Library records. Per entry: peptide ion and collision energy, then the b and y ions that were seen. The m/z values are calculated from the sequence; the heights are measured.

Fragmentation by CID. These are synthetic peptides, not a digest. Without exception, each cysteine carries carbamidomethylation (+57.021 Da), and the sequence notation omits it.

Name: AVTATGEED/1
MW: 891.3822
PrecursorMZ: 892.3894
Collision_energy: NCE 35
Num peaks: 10
272.160 20 b3
343.198 10 b4
444.245 190 b5
449.151 20 y4
501.267 90 b6
550.199 480 y5
621.236 440 y6
630.309 539 b7
722.284 659 y7
759.352 999 b8

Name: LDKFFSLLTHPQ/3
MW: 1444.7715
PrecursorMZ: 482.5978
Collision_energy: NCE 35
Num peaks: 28
147.076 90 y1
229.118 90 b2
241.622 30 y4^2+
244.129 999 y2
252.644 20 b4^2+
298.164 250 y5^2+
326.179 50 b5^2+
354.706 210 y6^2+
357.213 70 b3
369.695 250 b6^2+
381.188 120 y3
398.222 130 y7^2+
426.237 340 b7^2+
471.756 90 y8^2+
482.236 60 y4
504.282 20 b4
533.303 70 b9^2+
545.290 20 y9^2+
595.320 999 y5
601.832 210 b10^2+
609.338 360 y10^2+
650.358 300 b11^2+
651.350 220 b5
666.851 250 y11^2+
708.404 140 y6
738.382 190 b6
795.436 20 y7
851.466 340 b7

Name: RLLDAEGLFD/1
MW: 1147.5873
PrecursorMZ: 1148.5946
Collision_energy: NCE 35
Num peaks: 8
383.277 60 b3
498.303 999 b4
569.341 70 b5
698.383 490 b6
755.405 70 b7
868.489 130 b8
992.494 10 y9
1015.557 739 b9

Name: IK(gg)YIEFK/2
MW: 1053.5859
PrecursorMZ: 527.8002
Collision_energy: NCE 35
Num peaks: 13
294.181 709 y2
356.229 220 b2
381.213 10 b5^2+
423.224 170 y3
454.747 20 b6^2+
471.258 380 y6^2+
519.293 549 b3
536.308 80 y4
632.377 90 b4
699.371 999 y5
761.419 639 b5
908.488 130 b6
941.509 120 y6

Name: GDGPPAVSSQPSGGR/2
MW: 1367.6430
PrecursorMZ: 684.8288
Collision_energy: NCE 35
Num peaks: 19
289.162 30 y3
327.130 40 b4
376.194 20 y4
424.183 10 b5
473.247 799 y5
495.220 90 b6
521.767 20 y11^2+
570.294 400 y12^2+
594.288 340 b7
598.805 440 y13^2+
601.305 120 y6
656.318 10 y14^2+
768.352 30 b9
775.369 999 y8
874.438 320 y9
896.411 270 b10
945.475 60 y10
1042.528 140 y11
1080.496 20 b12

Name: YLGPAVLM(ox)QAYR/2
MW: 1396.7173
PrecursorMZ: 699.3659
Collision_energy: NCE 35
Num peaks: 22
277.155 40 b2
334.176 30 b3
338.182 120 y2
409.219 50 y3
484.255 10 y8^2+
502.266 40 b5
532.781 370 y9^2+
537.278 90 y4
561.292 999 y10^2+
601.334 180 b6
617.834 80 y11^2+
684.313 180 y5
714.419 40 b7
797.397 470 y6
861.454 40 b8
896.466 140 y7
967.503 30 y8
989.512 20 b9
1060.550 60 b10
1064.556 70 y9
1121.577 240 y10
1223.613 30 b11

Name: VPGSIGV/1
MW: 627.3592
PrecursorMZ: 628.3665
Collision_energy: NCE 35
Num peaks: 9
197.128 101 b2
254.150 434 b3
288.192 58 y3
341.182 536 b4
375.224 29 y4
432.245 217 y5
454.266 999 b5
511.287 622 b6
529.298 405 y6

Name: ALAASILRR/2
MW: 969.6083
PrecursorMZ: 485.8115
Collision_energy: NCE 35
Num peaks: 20
175.119 709 y1
185.128 634 b2
256.166 398 b3
279.198 43 y4^2+
322.714 118 y5^2+
327.203 86 b4
331.220 97 y2
358.232 172 y6^2+
393.751 730 y7^2+
398.756 43 b8^2+
414.235 64 b5
444.304 226 y3
450.293 301 y8^2+
527.319 54 b6
557.388 140 y4
640.403 32 b7
644.420 247 y5
715.457 129 y6
786.494 172 y7
796.504 999 b8

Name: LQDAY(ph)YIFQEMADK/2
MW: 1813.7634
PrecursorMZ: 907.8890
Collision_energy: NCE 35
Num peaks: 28
262.140 10 y2
333.177 80 y3
357.177 120 b3
428.214 60 b4
464.217 160 y4
491.239 20 y8^2+
572.771 20 y9^2+
593.260 320 y5
671.244 240 b5
694.286 10 y10^2+
721.319 400 y6
729.804 40 y11^2+
787.318 120 y12^2+
834.307 310 b6
851.347 170 y13^2+
868.387 999 y7
947.391 260 b7
981.471 340 y8
1094.459 260 b8
1144.534 569 y9
1222.518 180 b9
1351.561 270 b10
1387.564 290 y10
1458.601 200 y11
1482.601 140 b11
1553.638 90 b12
1573.628 729 y12
1668.665 110 b13